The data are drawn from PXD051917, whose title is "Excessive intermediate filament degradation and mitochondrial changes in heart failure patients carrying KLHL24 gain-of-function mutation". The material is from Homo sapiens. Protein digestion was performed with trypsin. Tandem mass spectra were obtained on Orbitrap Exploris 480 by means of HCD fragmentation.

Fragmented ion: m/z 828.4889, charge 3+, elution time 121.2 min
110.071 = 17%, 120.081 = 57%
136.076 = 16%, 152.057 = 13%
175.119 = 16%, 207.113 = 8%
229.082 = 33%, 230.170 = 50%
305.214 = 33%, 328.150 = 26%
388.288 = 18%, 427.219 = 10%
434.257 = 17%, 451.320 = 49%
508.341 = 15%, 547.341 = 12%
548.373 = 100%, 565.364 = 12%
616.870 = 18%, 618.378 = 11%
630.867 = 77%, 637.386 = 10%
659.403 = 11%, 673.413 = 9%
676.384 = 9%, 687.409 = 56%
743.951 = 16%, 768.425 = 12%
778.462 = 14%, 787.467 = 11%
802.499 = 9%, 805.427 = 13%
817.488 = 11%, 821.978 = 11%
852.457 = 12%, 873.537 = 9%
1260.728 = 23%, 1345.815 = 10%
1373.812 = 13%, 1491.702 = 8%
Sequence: (+304.21)-YRPLPSLELISSFQPK(+304.21)
Probability: 0.90
Mods: a TMTpro tag on the N-terminus and a TMTpro tag on K16; Molecular formula: C104[13C]14H189N23[15N]4O30; Monoisotopic mass: 2482.4445 Da; Precursor error: +0.2 ppm; Share of listed intensity explained: 59%; Backbone bonds with an ion: 6 of 15; Species: Homo sapiens; Peptide ends: one end was not made by the enzyme
Fragment ions: {"120.081": "F immonium", "136.076": "Y immonium", "305.214": "whole tag", "427.219": "int. PSLE", "451.320": "y1", "548.373": "y2", "630.867": "b8++", "659.403": "y3-NH3", "687.409": "b9++", "743.951": "b10++", "778.462": "b11-H2O++", "787.467": "b11++", "817.488": "b4-NH3", "821.978": "b12-H2O++", "1260.728": "b8", "1345.815": "a9", "1373.812": "b9"}